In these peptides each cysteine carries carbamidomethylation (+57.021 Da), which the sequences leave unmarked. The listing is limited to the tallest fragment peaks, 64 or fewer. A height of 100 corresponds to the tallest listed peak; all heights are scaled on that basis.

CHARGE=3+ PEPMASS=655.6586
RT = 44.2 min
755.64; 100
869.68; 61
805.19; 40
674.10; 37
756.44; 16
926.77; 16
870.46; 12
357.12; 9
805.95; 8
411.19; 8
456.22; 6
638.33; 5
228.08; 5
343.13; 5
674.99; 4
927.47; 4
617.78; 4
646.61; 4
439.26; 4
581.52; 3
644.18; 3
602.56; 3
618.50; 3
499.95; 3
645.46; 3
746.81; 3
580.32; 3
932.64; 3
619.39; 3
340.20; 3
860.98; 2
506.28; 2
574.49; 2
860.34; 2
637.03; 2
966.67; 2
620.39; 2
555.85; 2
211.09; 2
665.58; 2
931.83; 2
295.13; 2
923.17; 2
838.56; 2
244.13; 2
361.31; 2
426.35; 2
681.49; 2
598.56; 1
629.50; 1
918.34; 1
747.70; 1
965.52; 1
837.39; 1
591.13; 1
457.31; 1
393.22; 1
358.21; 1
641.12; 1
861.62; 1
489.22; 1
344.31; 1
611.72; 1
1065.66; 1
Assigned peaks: 343.13: y3, 499.95: y8 2+, 581.52: y9 2+, 645.46: y10 2+, 674.10: y11 2+, 755.64: y12 2+, 805.19: y13 2+, 869.68: y14 2+, 926.77: y15 2+, 357.12: b3, 456.22: b4, 211.09: b2-NH3, 340.20: b3-NH3, 439.26: b4-NH3, 358.21: b3 isotope, 457.31: b4 isotope
Candidate peptides:
1) INEVYGQYFNEHKPAR (confidence 99%)
Formula: C89H129N25O26
Calculated monoisotopic mass: 1963.9541 Da
Share of listed intensity explained: 68%
Cleavages seen: 9 of 15
From protein: Uncharacterized protein (NWMN_0460, A0A0H3K748)
Position in protein: 86-101
Taxon: Staphylococcus aureus
Stretches of unproven order: F9-K13, P14-R16

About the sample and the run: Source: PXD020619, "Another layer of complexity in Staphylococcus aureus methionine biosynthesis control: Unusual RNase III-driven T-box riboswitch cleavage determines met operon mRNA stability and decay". Source species: Staphylococcus aureus subsp. aureus str. Newman. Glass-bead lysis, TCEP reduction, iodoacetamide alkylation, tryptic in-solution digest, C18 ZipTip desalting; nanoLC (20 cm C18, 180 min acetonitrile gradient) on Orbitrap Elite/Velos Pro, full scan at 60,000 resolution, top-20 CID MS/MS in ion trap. Recorded for this sample: strain: Newman; material: cells; medium: chemically defined medium without methionine; treatment: methionine addition after methionine deprivation; dose: 10 mM methionine; time: 240 min after methionine addition; method: Orbitrap Elite, label-free. Proteins were digested with trypsin. Spectra were acquired by CID fragmentation. Fragments were measured at unit resolution, so match them within 0.5 m/z.